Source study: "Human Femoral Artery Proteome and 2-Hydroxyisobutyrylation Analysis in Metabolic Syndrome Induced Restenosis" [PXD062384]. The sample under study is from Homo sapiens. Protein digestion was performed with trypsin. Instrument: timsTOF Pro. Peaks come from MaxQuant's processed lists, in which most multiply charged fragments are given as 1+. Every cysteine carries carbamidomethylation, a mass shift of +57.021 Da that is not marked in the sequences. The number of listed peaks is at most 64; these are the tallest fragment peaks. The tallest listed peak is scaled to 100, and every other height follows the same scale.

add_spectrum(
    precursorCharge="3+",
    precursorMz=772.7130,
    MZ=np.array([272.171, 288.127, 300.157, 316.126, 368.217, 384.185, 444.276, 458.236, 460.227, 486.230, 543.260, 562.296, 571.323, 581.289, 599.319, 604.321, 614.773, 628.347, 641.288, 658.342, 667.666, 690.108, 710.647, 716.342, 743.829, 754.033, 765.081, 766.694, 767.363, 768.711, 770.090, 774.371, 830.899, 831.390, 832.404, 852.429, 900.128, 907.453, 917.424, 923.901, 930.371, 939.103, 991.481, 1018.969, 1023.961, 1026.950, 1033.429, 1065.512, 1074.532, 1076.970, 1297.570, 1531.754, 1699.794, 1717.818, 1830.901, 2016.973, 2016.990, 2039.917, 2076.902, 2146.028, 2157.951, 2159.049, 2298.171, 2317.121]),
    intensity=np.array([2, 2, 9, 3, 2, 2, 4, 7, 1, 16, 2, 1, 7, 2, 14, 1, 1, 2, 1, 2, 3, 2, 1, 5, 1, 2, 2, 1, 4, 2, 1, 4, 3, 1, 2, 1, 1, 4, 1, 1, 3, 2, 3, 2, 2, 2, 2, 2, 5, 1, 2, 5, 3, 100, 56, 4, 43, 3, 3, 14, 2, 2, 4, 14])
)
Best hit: GLEWIGEINHSGSTNYNPSLK (confidence 0.90)
Molecular formula: C102H154N28O34; Calculated monoisotopic mass: 2315.1182 Da; Precursor mass error: -0.5 ppm; Share of listed intensity explained: 61%; Cleavages seen: 7 of 20; From protein: Immunoglobulin heavy variable 4-34 (IGHV4-34, P06331)
Fragment annotation:
444.28 → y4
1531.75 → y14
830.90 → y15 2+
1717.82 → y16
1830.90 → y17
2016.97 → y18
2146.03 → y19
300.16 → b3
486.23 → b4
599.32 → b5
460.23 → y8-NH3 2+
1699.79 → y16-H2O
907.45 → y17-NH3 2+
767.36 → b7-H2O
2039.92 → b19-NH3
571.32 → a5